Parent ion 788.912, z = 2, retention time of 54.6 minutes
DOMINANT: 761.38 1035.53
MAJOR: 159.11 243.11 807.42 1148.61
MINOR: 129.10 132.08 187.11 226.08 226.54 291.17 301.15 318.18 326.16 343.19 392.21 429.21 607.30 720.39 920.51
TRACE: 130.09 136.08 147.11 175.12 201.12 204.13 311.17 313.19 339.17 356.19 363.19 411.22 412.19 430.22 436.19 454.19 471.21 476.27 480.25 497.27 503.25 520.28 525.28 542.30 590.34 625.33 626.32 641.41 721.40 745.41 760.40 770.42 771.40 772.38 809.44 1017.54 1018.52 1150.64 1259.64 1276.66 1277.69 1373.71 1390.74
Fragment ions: y1-H2O 129.10; y1-NH3 130.09; y1 147.11; a2 159.11; b2 187.11; internal IS 201.12; y2 204.13; internal NQ 243.11; y3 291.17; b3 301.15; internal NQI 356.19; y4 392.21; b4-NH3 412.19; b4 429.21; y5-NH3 503.25; y5 520.28; b5-NH3 525.28; b5 542.30; y6 607.30; y7 720.39; y14++ 745.41; b7 770.42; y8 807.42; y9 920.51; y10-H2O 1017.54; y10 1035.53; y11 1148.61; y12-NH3 1259.64; y12 1276.66; b13 1373.71; y13 1390.74
Putative peptide: SVNQIDISLSQTSGK
Conf.: 0.99
Not ruled out: none in contention
Cleavages seen: 14 of 14
From protein: 5'-nucleotidase/2',3'-cyclic phosphodiesterase-like hydrolase (Ferpe_1001, H9UC67)
Taxon: Fervidobacterium pennivorans
Observed mass: 1575.809 Da
Residues whose order the peaks leave open: none

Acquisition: Taxon: Fervidobacterium pennivorans DSM 9078. The sample: strain: DSM 9078; genome: CP003260. Digestion protease: trypsin. MS/MS acquired on Orbitrap Exploris 480.